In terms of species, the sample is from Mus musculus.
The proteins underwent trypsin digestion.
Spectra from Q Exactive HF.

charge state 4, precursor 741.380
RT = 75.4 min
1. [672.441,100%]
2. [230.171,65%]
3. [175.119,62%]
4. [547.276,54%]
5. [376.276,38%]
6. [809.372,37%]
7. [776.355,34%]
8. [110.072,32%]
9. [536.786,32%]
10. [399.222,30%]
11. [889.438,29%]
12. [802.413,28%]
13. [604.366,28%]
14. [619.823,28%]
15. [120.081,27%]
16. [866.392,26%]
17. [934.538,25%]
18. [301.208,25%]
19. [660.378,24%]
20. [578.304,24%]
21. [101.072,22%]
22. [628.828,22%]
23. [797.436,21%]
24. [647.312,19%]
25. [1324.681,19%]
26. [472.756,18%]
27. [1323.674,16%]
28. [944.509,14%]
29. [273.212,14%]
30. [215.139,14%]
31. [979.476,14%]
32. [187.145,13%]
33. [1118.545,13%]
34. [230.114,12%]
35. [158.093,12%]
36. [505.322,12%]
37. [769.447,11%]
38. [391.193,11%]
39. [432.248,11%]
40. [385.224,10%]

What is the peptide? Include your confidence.
(tmt)-EITSHFQTTLTDIQTQIEQQSER, 0.99

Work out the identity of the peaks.
101.072 Imm-Q; 110.072 Imm-H; 120.081 Imm-F; 158.093 y1-NH3; 175.119 y1; 187.145 IT-CO internal; 215.139 IT internal; 230.114 QT internal; 230.171 tag ion; 391.193 y3; 399.222 b5²⁺; 472.756 b6²⁺; 536.786 b7²⁺; 578.304 b8-H2O²⁺; 628.828 b9-H2O²⁺; 647.312 y5; 660.378 b4; 769.447 a5; 776.355 y6; 797.436 b5; 802.413 b12²⁺; 889.438 y7; 944.509 b6; 1118.545 y9

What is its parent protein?
Beta-taxilin (Txlnb, Q8VBT1), residues 248 to 270.

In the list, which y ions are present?
y1, y3, y5, y6, y7 and y9.